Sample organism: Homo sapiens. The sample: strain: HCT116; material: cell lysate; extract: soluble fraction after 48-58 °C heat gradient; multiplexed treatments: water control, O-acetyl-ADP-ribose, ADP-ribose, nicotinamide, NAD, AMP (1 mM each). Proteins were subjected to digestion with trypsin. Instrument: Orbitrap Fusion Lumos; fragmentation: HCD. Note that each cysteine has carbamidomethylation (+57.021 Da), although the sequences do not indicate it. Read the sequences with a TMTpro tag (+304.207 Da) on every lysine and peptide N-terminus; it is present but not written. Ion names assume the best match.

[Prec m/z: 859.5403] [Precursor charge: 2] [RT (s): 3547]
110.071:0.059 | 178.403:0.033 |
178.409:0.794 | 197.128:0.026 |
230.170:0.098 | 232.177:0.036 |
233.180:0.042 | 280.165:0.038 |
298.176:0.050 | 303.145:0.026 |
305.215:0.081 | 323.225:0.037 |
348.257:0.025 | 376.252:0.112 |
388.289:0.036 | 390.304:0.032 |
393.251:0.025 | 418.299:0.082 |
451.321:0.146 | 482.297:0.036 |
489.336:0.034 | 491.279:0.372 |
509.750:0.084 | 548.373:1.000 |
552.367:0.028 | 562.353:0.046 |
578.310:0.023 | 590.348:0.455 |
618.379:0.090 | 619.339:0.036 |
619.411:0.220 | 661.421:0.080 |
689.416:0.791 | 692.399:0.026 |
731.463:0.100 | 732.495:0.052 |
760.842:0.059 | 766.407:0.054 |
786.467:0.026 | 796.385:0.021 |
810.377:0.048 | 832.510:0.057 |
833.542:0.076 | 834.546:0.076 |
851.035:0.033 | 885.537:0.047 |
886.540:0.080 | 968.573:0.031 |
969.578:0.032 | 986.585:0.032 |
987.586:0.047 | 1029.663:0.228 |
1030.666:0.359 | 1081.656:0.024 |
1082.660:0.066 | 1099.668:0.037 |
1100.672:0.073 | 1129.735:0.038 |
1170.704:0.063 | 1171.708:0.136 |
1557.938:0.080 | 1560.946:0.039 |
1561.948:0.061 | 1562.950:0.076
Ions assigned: 197.128: internal VP; 280.165: internal PVT-H2O; 298.176: internal PVT; 305.215: whole tag; 348.257: a1; 376.252: b1; 451.321: y1; 482.297: internal PVTLA; 491.279: b2; 548.373: y2; 562.353: a3; 590.348: b3; 619.411: y3; 661.421: a4; 689.416: b4; 732.495: y4; 786.467: b5; 833.542: y5; 834.546: y5 isotope; 885.537: b6; 968.573: b7-H2O; 969.578: b7-H2O isotope; 986.585: b7; 1029.663: y7; 1081.656: b8-H2O; 1099.668: b8; 1170.704: b9
Proposed peptide: ADVVPVTLAPK
Probability correct: 99%
Modified residues: only the fixed ones; Matched intensity: 58%; Bonds covered: 10 of 10; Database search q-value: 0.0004; Protein match: Claspin (CLSPN, Q9HAW4); Position in protein: 570-580